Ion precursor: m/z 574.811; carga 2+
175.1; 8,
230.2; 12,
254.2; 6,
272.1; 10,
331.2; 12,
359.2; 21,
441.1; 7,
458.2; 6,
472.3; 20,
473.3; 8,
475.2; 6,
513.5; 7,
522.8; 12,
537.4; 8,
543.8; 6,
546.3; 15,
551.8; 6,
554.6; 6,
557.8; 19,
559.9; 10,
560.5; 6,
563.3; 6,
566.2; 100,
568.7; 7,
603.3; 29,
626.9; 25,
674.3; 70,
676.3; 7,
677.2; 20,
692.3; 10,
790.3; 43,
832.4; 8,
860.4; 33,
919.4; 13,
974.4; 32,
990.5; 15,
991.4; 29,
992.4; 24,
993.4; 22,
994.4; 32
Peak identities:
- y(1) +R, 175.1
- y(3) +WN, 475.2
- y(4) +A, 546.3
- y(5) +M, 677.2
- y(6) +L, 790.3
- b(1) +(tmt)-E, 359.2
- b(2) +L, 472.3
- b(3) +M, 603.3
- b(4) +A, 674.3
- b(5) +W, 860.4
- b(6) +N, 974.4
- y(2)-NH3, 272.1
- y(3)-NH3, 458.2
- a(1), 331.2
- a(5), 832.4
- precursor-H2O++, 566.2
- b(2) isotope, 473.3
Proposed sequence: (tmt)-ELMAWNR
Reliability: 0.99
Alternatives: none found
Calculated mass: 1147.6011 Da; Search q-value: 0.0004; From protein: Small ribosomal subunit protein mS26 (Mrps26, Q80ZS3); Location: 104-110; Neutral mass: 1147.607 Da

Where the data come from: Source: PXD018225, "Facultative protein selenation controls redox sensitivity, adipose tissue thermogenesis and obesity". Species sampled: Mus musculus. Proteins were cut into peptides with trypsin. Measured on LTQ Orbitrap Velos (CID). Fragments were measured at unit resolution, so match them within 0.5 m/z.